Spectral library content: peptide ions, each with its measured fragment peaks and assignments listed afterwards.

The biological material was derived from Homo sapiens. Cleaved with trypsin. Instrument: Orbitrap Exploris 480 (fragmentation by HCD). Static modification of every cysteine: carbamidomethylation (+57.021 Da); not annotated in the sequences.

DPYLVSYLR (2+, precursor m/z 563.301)
110.071 15
120.081 29
129.103 14
136.076 66 immonium Y
147.113 10
163.068 12
169.133 10
175.120 17 y1
185.093 29 a2
213.087 42 b2
227.668 9
231.097 22
249.159 13
249.824 10
251.152 16
288.952 9
376.151 38 b3
489.238 14 b4
515.286 11
523.257 10
538.294 61 y4
620.312 16
637.367 100 y5
662.328 35
750.450 74 y6
778.391 11
913.515 39 y7
934.286 12
Match probability: 0.99

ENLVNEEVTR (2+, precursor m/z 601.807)
110.072 3
120.081 3
129.103 2
136.076 2
173.093 2
175.119 7 y1
185.165 5
199.072 3
201.087 5
215.140 2
216.098 4 a2
226.083 16 b2-H2O
227.067 2 b2-NH3
242.151 3
244.093 38 b2
276.167 7 y2
294.145 3
311.172 13
329.183 2 a3
339.167 23 b3-H2O
340.165 2
357.178 19 b3
361.119 5
375.238 7 y3
393.214 9
398.212 3
398.711 9
399.213 11
410.242 5
411.225 6
438.233 3 b4-H2O
456.246 2 b4
459.260 2
504.278 13 y4
560.281 2
561.297 3
574.310 2
584.301 2
592.306 3
593.300 2
615.310 4 y5-H2O
633.321 16 y5
635.283 2
659.348 2
681.325 2 b6-H2O
698.356 4
699.363 5
729.354 4 y6-H2O
730.339 11 y6-NH3
747.365 100 y6
758.335 5
796.417 3
797.416 4
829.413 4 y7-NH3
846.433 52 y7
853.435 3
854.443 4
856.414 2
857.411 5
861.436 2
959.519 21 y8
976.453 2
1001.513 3
1084.525 4
Match probability: 0.99